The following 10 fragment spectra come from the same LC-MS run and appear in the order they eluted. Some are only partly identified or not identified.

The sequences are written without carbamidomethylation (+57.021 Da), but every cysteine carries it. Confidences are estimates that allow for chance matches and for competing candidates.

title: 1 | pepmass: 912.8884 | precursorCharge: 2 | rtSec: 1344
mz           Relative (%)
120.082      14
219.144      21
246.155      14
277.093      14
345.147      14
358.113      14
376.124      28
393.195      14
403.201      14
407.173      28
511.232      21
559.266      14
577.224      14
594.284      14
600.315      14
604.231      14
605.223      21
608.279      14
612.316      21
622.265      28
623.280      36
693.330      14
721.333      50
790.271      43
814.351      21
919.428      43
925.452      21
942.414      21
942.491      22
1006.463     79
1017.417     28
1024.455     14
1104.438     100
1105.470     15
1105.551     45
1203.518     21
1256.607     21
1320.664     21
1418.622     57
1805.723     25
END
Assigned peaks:
1104.438 y9
1006.463 y9-H3PO4
1418.622 y12
721.333 b6
1105.551 y10-H3PO4
919.428 y8-H3PO4
790.271 y6
623.280 y5
407.173 b3
622.265 b5
1017.417 y8
814.351 y14-H3PO4²⁺
1203.518 y10
120.082 immonium F
246.155 y2
393.195 y3
403.201 y7-H3PO4²⁺
Peptide matches:
1. VFCSQVSNLS[Phospho]TEM[Oxidation]AR | firm
Precursor mass error: +2.1 ppm

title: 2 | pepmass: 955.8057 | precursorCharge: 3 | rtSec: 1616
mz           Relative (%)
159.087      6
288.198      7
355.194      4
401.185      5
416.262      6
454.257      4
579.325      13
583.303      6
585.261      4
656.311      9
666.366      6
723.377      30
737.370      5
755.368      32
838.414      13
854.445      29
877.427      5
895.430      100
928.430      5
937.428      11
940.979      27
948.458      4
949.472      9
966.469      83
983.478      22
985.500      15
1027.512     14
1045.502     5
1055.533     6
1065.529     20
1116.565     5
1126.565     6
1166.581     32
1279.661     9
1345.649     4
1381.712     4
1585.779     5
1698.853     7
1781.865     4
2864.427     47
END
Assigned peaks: no assignments
Peptide matches: no peptide assigned

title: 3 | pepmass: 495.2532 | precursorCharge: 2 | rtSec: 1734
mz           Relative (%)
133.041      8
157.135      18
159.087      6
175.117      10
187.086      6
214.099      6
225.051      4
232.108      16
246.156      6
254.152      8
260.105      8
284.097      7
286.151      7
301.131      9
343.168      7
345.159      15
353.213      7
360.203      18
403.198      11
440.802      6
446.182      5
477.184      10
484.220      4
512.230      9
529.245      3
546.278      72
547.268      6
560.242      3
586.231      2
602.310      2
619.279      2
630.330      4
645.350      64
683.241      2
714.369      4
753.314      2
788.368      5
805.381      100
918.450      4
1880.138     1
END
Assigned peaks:
805.381 y6
546.278 y4
645.350 y5
360.203 y3
157.135 a2
345.159 b3
403.198 y6²⁺
175.117 y1
301.131 WN internal
260.105 CV internal
343.168 y3-NH3
246.156 y2
446.182 CVW internal
918.450 y7
529.245 y4-NH3
Peptide matches:
1. ALCVWNAR | firm
Precursor mass error: +0.6 ppm

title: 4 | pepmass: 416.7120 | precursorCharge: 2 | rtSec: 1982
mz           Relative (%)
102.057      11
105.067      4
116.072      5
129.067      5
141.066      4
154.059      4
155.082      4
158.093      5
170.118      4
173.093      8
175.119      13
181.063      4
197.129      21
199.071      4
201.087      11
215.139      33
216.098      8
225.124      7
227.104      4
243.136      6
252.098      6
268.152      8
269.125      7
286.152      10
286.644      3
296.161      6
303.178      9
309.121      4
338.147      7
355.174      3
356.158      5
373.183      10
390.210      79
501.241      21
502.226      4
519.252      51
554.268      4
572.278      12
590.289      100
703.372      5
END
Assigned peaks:
590.289 y5
390.210 y3
519.252 y4
215.139 a2
501.241 y4-H2O
175.119 y1
572.278 y5-H2O
102.057 a1
201.087 AE internal
286.152 y2-NH3
373.183 y3-NH3
303.178 y2
173.093 AE-CO internal
216.098 SQ internal
225.124 b2-H2O
296.161 b3-H2O
243.136 b2
158.093 y1-NH3
703.372 y6
502.226 y4-NH3
286.644 y5-H2O²⁺
Peptide matches:
1. ELAESQR | firm
Precursor mass error: +1.0 ppm

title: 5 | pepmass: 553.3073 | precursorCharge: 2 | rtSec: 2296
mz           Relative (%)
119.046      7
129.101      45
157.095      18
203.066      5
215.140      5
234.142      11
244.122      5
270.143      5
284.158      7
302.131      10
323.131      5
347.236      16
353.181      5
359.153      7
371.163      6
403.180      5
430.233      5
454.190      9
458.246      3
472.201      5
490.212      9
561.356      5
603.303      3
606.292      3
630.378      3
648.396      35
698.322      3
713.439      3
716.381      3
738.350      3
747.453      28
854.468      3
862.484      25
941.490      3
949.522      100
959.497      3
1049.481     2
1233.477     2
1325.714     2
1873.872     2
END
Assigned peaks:
949.522 y9
129.101 a2
648.396 y6
747.453 y7
862.484 y8
157.095 b2
234.142 y2
302.131 VSD internal
359.153 b4
561.356 y5
203.066 SD internal
403.180 DVST internal
630.378 y6-H2O
854.468 b9-H2O
941.490 b10-H2O
959.497 b10
Peptide matches:
1. GVSDVSTILSK | firm
Precursor mass error: -2.4 ppm

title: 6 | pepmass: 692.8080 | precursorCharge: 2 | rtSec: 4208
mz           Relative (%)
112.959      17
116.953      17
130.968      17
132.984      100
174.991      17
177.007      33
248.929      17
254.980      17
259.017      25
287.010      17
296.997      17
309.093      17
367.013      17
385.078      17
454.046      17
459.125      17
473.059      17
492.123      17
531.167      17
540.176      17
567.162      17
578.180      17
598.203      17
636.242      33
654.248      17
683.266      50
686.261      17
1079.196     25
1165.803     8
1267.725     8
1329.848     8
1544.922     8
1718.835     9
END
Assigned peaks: no assignments
Peptide matches: unassigned

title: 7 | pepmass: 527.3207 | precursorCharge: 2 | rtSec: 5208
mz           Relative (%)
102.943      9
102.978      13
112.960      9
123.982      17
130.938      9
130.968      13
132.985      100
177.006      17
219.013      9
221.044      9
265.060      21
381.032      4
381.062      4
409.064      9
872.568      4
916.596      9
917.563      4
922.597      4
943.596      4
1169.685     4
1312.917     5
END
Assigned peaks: no assignments
Peptide matches: no reliable match

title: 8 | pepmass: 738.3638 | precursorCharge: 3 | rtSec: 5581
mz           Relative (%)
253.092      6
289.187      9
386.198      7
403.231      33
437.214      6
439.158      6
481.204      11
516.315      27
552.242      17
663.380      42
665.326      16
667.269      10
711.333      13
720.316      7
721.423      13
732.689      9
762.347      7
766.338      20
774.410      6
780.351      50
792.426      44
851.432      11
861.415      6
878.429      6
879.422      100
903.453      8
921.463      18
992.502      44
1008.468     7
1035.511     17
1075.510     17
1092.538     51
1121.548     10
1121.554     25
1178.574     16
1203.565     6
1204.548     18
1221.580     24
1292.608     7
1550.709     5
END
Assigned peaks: no assignments
Peptide matches: unidentified

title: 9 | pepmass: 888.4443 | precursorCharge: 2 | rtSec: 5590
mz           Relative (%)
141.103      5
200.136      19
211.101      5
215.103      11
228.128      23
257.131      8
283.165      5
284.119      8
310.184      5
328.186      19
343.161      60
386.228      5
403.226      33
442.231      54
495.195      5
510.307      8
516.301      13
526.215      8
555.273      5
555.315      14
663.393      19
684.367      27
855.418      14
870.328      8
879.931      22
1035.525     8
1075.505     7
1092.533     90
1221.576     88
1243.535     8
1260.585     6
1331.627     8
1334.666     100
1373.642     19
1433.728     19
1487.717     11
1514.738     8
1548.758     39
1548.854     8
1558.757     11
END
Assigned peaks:
1334.666 y11
1221.576 y10
343.161 b3
442.231 b4
1548.758 y13
879.931 p-NH3²⁺
328.186 LDV internal
1433.728 y12
555.315 b5
215.103 DV internal
Peptide matches:
1. NLDVLVESSIAHS[Phospho]RR | tentative
2. NLDVLVESS[Phospho]IAHSRR | speculative
3. NLDVLVES[Phospho]SIAHSRR | speculative

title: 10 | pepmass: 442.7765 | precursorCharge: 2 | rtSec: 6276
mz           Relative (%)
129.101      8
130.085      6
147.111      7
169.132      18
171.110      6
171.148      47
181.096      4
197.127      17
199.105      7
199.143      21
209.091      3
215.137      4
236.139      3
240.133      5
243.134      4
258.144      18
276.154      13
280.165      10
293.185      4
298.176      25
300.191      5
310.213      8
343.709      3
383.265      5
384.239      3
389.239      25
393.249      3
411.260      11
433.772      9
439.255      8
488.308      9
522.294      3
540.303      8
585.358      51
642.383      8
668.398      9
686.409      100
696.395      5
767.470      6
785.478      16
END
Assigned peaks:
686.409 y6
585.358 y5
171.148 a2
389.239 y3
298.176 VTP internal
199.143 b2
258.144 y2-H2O
169.132 PV-CO internal
197.127 PV internal
785.478 y7
276.154 y2
411.260 TPVI internal
280.165 VTP-H2O internal
433.772 p-H2O²⁺
488.308 y4
668.398 y6-H2O
310.213 PVI internal
439.255 PVIE internal
129.101 y1-H2O
147.111 y1
767.470 y7-H2O
130.085 y1-NH3
300.191 b3
293.185 y5²⁺
243.134 IE internal
393.249 y7²⁺
343.709 y6²⁺
384.239 y7-H2O²⁺
Peptide matches:
1. VVTPVIEK | firm
Precursor mass error: +0.7 ppm

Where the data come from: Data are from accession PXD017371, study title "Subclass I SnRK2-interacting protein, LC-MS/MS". Sample species: Arabidopsis thaliana. Conditions of this sample: material: seedlings, GFP immunoprecipitate; extract: anti-GFP co-immunoprecipitation. Peptides were produced with trypsin as the protease. Instrument used: TripleTOF 5600.